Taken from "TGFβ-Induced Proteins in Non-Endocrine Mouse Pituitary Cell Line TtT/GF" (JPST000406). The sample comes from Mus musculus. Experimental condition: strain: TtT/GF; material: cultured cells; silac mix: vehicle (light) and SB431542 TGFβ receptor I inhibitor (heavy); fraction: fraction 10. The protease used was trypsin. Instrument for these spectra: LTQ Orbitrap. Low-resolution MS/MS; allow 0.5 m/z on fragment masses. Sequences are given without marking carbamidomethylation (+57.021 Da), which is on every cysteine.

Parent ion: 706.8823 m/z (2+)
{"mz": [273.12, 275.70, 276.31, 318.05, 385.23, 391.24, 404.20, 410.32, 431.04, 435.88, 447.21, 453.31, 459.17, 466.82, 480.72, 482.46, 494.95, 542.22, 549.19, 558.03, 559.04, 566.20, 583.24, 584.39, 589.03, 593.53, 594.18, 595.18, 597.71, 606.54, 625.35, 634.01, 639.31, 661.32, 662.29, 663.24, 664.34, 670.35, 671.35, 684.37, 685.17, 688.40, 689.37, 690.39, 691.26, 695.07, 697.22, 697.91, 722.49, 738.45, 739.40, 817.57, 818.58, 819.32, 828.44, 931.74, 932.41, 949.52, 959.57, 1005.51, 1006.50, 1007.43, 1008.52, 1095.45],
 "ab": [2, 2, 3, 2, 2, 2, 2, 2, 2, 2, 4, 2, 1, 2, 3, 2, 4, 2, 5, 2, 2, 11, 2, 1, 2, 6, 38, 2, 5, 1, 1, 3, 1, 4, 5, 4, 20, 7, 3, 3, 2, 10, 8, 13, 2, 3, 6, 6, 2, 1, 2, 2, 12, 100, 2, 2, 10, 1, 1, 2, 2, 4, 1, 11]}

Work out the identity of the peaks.
819.32 y8, 932.41 y9 +L, 1095.45 y10 +Y, 597.71 y11++ +V, 594.18 b5, 453.31 a4, 566.20 a5, 697.91 parent-H2O++, 595.18 b5 isotope

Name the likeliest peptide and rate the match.
FAVYLPPQAESGK(+6) (very high, 99%)

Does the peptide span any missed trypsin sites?
None present.

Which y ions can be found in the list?
y8, y9, y10 and y11.